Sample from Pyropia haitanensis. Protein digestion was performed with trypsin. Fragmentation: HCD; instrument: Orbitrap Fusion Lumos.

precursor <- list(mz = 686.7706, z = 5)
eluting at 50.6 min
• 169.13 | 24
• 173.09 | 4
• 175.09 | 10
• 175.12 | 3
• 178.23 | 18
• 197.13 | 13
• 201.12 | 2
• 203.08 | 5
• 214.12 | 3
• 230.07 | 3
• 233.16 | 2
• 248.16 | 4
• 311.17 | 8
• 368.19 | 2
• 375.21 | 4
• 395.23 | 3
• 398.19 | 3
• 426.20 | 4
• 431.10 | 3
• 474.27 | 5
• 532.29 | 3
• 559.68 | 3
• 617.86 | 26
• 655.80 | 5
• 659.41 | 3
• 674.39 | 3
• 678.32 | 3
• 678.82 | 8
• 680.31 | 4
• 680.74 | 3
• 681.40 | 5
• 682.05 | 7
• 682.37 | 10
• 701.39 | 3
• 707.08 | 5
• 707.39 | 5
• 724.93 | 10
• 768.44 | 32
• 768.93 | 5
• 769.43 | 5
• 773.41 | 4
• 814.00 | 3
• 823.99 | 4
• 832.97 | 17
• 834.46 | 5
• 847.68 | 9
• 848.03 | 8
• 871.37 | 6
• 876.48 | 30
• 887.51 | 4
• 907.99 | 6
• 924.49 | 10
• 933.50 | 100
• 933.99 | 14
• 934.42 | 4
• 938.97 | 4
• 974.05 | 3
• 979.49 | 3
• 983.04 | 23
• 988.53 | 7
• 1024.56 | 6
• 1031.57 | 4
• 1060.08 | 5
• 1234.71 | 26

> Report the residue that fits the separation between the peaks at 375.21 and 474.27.
The observed gap, 99.06, agrees with the residue mass of valine (V), 99.07.

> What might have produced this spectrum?
IFNVLGEPVDNLGPVNSESTLPIHRPAPAFTK
Confidence: 0.99

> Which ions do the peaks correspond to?
933.50 -> y17^2 | 768.44 -> y14^2 | 876.48 -> y16^2 | 617.86 -> y11^2 | 1234.71 -> y11 | 169.13 -> int(PV-28) | 983.04 -> y18^2 | 832.97 -> y15^2 | 197.13 -> int(PV) | 724.93 -> y13^2 | 924.49 -> y17-18^2 | 311.17 -> int(PVN) | 1024.56 -> y9 | 1060.08 -> y20^2 | 474.27 -> b4 | 887.51 -> y8 | 248.16 -> y2 | 375.21 -> b3 | 1031.57 -> y19^2 | 773.41 -> b7 | 674.39 -> y12^2 | 974.05 -> y18-18^2 | 395.23 -> y3 | 233.16 -> a2

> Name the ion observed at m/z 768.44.
The ion observed at m/z 768.44 is y14^2. It represents the last 14 residues (STLPIHRPAPAFTK), charge 2+.

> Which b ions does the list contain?
b3, b4 and b7.

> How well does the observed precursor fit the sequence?
We calculate m/z 686.7691, so the error is +2.1 ppm.